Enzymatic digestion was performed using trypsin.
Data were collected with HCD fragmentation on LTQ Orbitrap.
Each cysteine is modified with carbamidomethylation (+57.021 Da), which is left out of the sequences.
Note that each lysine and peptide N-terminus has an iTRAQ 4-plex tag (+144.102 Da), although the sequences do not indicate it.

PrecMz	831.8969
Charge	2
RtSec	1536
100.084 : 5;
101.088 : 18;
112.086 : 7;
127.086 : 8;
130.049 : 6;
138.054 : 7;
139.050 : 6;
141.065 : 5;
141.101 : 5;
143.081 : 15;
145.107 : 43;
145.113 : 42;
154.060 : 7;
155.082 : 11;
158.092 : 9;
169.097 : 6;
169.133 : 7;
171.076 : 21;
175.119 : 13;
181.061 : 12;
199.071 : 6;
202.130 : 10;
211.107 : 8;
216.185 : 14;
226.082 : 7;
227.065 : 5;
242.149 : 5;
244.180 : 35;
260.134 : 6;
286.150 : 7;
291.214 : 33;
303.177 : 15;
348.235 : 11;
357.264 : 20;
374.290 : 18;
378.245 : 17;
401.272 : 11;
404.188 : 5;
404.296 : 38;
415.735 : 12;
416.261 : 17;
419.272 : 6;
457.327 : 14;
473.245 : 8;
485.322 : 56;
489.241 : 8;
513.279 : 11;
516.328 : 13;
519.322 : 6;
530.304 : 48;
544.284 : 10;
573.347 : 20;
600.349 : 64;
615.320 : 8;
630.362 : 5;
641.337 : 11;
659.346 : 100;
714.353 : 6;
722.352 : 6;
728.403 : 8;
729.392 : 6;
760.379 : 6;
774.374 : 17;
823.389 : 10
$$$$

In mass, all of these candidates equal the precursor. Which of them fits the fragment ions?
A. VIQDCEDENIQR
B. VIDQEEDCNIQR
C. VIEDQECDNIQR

A, i.e. VIQDCEDENIQR.

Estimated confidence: confident, 99%
Identified fragments:
112.09,immonium R-NH3
158.09,y1-NH3
175.12,y1
216.19,a1
242.15,IQ internal
244.18,b1
286.15,y2-NH3
303.18,y2
357.26,b2
416.26,y3
457.33,a3
485.32,b3
513.28,y4-NH3
530.30,y4
600.35,b4
641.34,y5-H2O
659.35,y5
760.38,b5
774.37,y6
823.39,parent-NH3++